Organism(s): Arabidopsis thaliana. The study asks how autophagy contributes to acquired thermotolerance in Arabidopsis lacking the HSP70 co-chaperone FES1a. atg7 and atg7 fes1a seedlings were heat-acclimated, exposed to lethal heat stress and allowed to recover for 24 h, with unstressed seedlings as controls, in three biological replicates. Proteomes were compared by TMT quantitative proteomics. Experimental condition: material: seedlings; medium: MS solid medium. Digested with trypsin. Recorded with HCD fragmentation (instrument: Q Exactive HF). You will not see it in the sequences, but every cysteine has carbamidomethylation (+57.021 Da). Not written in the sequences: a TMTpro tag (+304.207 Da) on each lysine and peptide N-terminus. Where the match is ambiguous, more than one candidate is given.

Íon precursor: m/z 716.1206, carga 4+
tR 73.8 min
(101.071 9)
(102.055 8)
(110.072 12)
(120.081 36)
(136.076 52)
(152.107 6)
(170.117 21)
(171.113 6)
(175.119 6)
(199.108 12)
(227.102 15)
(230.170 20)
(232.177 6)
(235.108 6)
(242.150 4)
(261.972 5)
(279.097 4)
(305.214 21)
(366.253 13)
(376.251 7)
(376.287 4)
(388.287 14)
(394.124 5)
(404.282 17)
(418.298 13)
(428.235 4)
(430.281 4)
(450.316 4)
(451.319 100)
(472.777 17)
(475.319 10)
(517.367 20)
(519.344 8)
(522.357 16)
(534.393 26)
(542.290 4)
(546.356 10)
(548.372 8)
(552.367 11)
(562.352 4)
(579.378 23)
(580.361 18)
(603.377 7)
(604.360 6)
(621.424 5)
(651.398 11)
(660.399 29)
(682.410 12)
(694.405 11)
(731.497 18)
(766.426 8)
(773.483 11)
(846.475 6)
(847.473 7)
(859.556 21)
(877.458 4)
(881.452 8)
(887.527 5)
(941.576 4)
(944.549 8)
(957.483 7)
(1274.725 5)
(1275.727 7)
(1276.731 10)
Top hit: GLAGGLNGLNSSAM(ox)IDGGDFDGAK
Reliability: probable
Elemental formula: C109[13C]14H199N29[15N]4O42S | Monoisotopic mass: 2860.4522 Da | Share of listed intensity explained: 36% | Bonds covered: 11 of 23 | Residues whose order the peaks leave open: G1-L2, L9-F20
Peaks accounted for:
y1: 451.319
y2: 522.357
y3: 579.378
y4: 694.405
b2: 475.319
b3: 546.356
b4: 603.377
b5: 660.399
b6: 773.483
b7: 887.527
b8: 944.549
y3-NH3: 562.352
int. LAG: 242.150
imm(F): 120.081
intact tag: 305.214